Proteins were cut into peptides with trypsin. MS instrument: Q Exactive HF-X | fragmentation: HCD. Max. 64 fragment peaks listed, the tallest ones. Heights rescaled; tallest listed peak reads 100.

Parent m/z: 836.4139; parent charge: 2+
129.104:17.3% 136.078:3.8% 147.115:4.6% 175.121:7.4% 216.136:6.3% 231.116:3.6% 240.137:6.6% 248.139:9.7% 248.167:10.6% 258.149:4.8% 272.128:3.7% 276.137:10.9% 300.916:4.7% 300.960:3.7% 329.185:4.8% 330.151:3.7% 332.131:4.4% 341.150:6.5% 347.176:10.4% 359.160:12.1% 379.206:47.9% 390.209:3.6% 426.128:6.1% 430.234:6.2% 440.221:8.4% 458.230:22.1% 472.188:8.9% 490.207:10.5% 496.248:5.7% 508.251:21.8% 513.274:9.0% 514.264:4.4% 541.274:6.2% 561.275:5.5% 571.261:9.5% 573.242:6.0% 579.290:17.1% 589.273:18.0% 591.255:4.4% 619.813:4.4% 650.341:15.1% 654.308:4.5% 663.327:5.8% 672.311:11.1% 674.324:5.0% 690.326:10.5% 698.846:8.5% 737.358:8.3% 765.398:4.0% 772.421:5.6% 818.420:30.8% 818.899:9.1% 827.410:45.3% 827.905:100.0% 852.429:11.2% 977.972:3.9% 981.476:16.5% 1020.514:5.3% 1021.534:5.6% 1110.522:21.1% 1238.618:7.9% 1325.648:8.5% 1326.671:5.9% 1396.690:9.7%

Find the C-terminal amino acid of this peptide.
Arginine, symbol R.

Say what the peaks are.
175.121  y1
216.136  int SK
240.137  int KE-H2O
258.149  int KE
276.137  b2
330.151  b3-NH3
347.176  b3
619.813  y10^2+
663.327  y11^2+
674.324  b6-NH3
698.846  y12^2+
765.398  y6
827.410  precursor-H2O^2+
827.905  precursor-NH3^2+
852.429  y7
981.476  y8
1110.522  y9
1238.618  y10
1325.648  y11
1396.690  y12

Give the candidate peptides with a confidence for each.
QFASKEESDNTFLR
Certainty: 99%

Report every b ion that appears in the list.
b2 and b3.

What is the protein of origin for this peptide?
ABC-F family ATPase (CKN69_04110, A0A2R7ZUQ6, Carnobacterium divergens), residues 408 to 421 (other genes whose proteins hold it: 1).

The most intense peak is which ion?
The ion precursor-NH3^2+ accounts for m/z 827.905: the whole peptide after loss of ammonia.